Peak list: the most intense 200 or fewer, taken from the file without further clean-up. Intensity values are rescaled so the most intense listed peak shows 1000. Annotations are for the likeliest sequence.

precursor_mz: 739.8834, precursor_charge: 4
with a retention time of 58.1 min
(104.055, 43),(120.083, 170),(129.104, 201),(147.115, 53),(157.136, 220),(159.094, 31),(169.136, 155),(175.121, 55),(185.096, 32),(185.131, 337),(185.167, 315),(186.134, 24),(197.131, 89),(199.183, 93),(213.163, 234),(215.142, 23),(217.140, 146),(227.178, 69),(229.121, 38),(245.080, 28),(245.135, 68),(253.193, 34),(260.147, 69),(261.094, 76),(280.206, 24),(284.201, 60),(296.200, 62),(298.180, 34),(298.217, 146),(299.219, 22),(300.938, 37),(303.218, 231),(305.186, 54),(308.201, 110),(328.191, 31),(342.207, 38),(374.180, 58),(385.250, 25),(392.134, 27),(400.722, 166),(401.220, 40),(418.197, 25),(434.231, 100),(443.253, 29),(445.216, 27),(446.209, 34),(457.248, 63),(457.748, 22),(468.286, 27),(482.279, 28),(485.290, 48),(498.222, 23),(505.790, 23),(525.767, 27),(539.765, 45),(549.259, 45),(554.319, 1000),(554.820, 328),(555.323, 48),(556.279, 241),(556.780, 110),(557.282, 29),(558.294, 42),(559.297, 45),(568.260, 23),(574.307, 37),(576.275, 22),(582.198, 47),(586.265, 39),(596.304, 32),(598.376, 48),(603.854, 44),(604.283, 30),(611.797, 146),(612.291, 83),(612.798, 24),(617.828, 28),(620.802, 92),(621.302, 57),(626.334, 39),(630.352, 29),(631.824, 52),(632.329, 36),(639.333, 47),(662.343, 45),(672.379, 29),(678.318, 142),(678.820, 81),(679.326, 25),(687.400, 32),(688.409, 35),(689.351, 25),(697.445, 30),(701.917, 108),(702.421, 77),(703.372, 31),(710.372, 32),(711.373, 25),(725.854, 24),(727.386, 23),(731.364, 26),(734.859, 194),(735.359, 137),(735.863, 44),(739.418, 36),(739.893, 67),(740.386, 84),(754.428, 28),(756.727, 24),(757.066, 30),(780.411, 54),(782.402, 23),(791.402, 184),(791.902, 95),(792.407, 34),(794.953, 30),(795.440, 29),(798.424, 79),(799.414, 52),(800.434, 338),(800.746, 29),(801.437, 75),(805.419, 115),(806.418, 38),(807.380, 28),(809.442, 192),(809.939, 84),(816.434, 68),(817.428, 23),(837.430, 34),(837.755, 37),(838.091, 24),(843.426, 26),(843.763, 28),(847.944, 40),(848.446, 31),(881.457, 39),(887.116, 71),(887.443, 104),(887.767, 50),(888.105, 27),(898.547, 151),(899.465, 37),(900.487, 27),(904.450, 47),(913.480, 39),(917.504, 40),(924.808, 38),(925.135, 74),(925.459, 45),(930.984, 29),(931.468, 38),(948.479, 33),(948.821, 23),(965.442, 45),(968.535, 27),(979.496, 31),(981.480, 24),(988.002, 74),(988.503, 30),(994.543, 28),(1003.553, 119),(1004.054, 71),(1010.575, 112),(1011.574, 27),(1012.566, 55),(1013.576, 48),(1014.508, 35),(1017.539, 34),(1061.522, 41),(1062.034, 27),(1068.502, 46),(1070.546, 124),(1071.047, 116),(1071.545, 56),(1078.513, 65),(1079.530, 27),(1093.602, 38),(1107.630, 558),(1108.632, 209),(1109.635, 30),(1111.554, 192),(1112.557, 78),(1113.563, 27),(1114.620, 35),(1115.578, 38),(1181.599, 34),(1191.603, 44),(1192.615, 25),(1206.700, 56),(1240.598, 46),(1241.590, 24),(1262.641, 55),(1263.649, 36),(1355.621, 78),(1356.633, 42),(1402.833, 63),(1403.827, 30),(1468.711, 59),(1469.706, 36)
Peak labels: 147.115: y1 +K, 305.186: y3 +GT, 434.231: y4 +E, 549.259: y5 +D, 662.343: y6 +L, 1014.508: y9 +TNH, 1111.554: y10 +P, 556.279: y10^2, 1240.598: y11 +E, 620.802: y11^2, 1355.621: y12 +D, 678.318: y12^2, 1468.711: y13 +L, 734.859: y13^2, 791.402: y14^2 +I, 847.944: y15^2 +L, 1070.546: y19^2, 756.727: y20^3 +K, 843.426: y22^3 +EM, 887.116: y23^3 +M, 924.808: y24^3 +I, 948.479: y25^3 +A, 185.131: b2 +LA, 298.217: b3 +I, 689.351: b6 +MEM, 1115.578: b10, 1262.641: b11 +F, 631.824: b11^2, 129.104: y1-H2O, 611.797: y11-H2O^2, 612.291: y11-NH3^2, 725.854: y13-H2O^2, 782.402: y14-H2O^2, 1191.603: y21-NH3^2, 280.206: b3-H2O, 157.136: a2, 342.207: internal ILD, 374.180: internal IME, 392.134: internal MEM, 445.216: internal AIME, 446.209: internal PSNF, 559.297: internal PSNFL, 672.379: internal PSNFLI, 104.055: imm. M, 120.083: imm. F, 186.134: b2 13C, 299.219: b3 13C, 556.780: y10^2 13C, 557.282: y10^2 13C2, 612.798: y11-NH3^2 13C, 621.302: y11^2 13C, 632.329: b11^2 13C, 678.820: y12^2 13C, 679.326: y12^2 13C2, 735.359: y13^2 13C, 735.863: y13^2 13C2, 757.066: y20^3 13C, 791.902: y14^2 13C, 792.407: y14^2 13C2, 843.763: y22^3 13C, 848.446: y15^2 13C, 887.443: y23^3 13C, 925.135: y24^3 13C, 948.821: y25^3 13C, 1071.047: y19^2 13C, 1071.545: y19^2 13C2, 1112.557: y10 13C, 1113.563: y10 13C2, 1241.590: y11 13C, 1263.649: b11 13C, 1356.633: y12 13C, 1469.706: y13 13C
Match: LAIMEMKPSNFLILDEPTNHLDEGTK
Match confidence: 0.99
Formula: C130H210N32O42S2; Calculated monoisotopic mass: 2955.4722 Da; Intensity explained: 36%; Cleavages seen: 19 of 25; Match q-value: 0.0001; Neutral mass: 2955.504 Da; Order taken from the database: E5-M6, P8-N10, T18-H20, G24-T25

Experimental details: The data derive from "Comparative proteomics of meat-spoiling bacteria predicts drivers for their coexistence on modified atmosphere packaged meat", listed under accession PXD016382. The digesting enzyme was trypsin. Acquired on Q Exactive HF-X with HCD.